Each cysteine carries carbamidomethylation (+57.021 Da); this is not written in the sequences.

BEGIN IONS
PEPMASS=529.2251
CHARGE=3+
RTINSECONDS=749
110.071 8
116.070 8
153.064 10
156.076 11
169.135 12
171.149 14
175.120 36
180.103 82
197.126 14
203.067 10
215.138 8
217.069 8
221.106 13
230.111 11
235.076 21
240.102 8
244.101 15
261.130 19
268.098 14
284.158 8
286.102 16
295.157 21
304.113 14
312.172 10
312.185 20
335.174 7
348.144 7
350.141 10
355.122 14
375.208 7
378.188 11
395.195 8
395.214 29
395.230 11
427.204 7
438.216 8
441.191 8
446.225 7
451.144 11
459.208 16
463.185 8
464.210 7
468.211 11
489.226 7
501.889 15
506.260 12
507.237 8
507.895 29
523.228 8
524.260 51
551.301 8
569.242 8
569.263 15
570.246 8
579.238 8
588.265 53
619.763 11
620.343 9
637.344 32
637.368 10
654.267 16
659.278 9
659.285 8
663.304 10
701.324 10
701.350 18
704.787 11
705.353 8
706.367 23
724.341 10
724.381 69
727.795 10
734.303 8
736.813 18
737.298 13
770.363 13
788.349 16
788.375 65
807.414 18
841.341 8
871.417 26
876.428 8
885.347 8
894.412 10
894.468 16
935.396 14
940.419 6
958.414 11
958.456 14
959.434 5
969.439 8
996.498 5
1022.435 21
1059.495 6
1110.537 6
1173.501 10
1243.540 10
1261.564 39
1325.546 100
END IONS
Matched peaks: y1 +R 175.12; y2 +H 312.17; y3 +M(+15.99) 459.21; y3^2+ 230.11; y4 +E 588.27; y5 +L 701.35; y6 +S 788.38; y9^2+ +TSM(+31.99) 570.25; y12^2+ +MSD 736.81; b8 885.35; y2-NH3 295.16; y3-CH4SO 395.21; y4-CH4SO 524.26; y5-CH4SO 637.34; y6-CH4SO 724.38; y6-H2O 770.36; y12-H2O^2+ 727.80; parent-CH4SO^3+ 507.90; parent-H2O^3+ 523.23; Imm-H 110.07
Proposed peptide: LMSDTSM(+31.99)SLEM(+15.99)HR
Confidence: 85%
Runners-up: something else (15%)
Calculated mass: 1584.6582 Da; Bond coverage: 8 of 12; Neutral mass: 1584.653 Da

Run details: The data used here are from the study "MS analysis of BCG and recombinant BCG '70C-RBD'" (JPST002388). Experimental condition: organism: Mycobacterium bovis BCG; medium: Sauton medium; extract: SDS-PAGE gel band, in-gel trypsin digest. Protease for the digest: trypsin. For these measurements the instrument was TripleTOF 5600.